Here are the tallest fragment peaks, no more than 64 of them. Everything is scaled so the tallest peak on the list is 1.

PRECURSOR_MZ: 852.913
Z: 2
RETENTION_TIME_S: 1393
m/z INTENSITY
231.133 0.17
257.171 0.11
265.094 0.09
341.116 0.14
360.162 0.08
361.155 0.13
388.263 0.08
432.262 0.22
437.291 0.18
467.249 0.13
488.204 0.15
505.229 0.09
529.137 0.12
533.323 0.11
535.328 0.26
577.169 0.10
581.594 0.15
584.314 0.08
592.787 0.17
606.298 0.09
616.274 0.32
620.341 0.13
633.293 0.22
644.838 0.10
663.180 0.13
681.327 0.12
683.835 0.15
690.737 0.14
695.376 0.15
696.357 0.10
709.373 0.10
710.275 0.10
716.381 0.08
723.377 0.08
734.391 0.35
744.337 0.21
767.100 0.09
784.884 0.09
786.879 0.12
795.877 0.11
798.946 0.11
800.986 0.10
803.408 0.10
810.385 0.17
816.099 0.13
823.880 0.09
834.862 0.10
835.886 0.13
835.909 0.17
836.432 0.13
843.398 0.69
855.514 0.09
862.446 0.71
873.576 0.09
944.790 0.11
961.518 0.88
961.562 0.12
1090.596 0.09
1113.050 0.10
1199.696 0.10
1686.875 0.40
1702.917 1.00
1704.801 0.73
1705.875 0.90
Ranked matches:
1. (+42.01)-SETQQQVQNSTGSIR (90%)
Modifications: acetylation on the N-terminus; Theoretical neutral mass: 1703.8075 Da; Backbone bonds with an ion: 7 of 14; Stretches of unproven order: S1-Q4, S10-T11, G12-R15
Assignments: 432.26 y4 | 620.34 y6 | 734.39 y7 | 862.45 y8 | 961.52 y9 | 488.20 b4 | 616.27 b5 | 744.34 b6 | 843.40 b7 | 716.38 y7-H2O

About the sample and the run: Taxonomy: Arabidopsis thaliana. Experimental condition: material: seedlings; time: 10 days; extract: anti-GFP immunoprecipitation. The peptides result from digestion with trypsin. Spectra were recorded on timsTOF Pro using CID fragmentation.